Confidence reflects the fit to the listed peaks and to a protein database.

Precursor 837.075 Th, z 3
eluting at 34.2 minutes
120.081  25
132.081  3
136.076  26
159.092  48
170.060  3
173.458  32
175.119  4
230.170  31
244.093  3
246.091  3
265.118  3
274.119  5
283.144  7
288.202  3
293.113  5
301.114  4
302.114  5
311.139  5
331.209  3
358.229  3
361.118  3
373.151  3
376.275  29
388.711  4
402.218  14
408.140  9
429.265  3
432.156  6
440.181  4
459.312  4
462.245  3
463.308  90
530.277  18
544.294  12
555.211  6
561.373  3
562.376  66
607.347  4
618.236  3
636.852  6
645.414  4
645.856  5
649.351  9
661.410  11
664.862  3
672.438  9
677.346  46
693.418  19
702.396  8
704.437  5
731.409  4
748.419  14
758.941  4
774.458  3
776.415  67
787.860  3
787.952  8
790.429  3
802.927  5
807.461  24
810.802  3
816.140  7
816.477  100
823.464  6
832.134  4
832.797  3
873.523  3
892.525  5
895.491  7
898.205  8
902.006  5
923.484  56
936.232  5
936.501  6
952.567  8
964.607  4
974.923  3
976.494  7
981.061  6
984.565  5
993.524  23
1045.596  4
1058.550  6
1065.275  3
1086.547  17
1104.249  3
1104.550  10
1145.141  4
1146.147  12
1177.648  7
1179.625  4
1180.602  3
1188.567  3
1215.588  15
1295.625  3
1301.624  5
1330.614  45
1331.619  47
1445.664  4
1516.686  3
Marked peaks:
y1	376.275
y2	463.308
y3	562.376
y4	693.418
y5	807.461
y6	936.501
y7	993.524
b2	402.218
b3	530.277
b4	677.346
b5	776.415
b6	923.484
b7	1086.547
b8	1215.588
b9	1330.614
b10	1516.686
y5-NH3	790.429
y7-NH3	976.494
a4	649.351
a5	748.419
a6	895.491
a7	1058.550
int(DQ)	244.093
int(NM)	246.091
int(YE-CO)	265.118
int(DW-CO)	274.119
int(FY-CO)	283.144
int(YE)	293.113
int(GEN)	301.114
int(DW)	302.114
int(FY)	311.139
int(WGE)	373.151
int(YED)	408.140
int(GENM)	432.156
int(FYE)	440.181
int(FYED)	555.211
immonium F	120.081
immonium Y	136.076
immonium W	159.092
tag ion	230.170
b9 M+1	1331.619
Ranking:
1. (+229.16)-GDQFVFYEDWGENMVSK(+229.16): 0.99
Modified residues: a TMT 6/10/11-plex tag on the N-terminus and a TMT 6/10/11-plex tag on K17
Formula: C109[13C]8H167N23[15N]2O34S
Calculated mass: 2508.2037 Da
Bonds covered: 15 of 16
Order not fixed by the main ion series: G1-D2

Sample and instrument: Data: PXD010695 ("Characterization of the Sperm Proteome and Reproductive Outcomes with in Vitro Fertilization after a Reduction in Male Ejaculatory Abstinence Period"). Sample origin: Homo sapiens. Proteins were subjected to digestion with trypsin. Acquisition details: instrument Orbitrap Fusion, fragmentation HCD.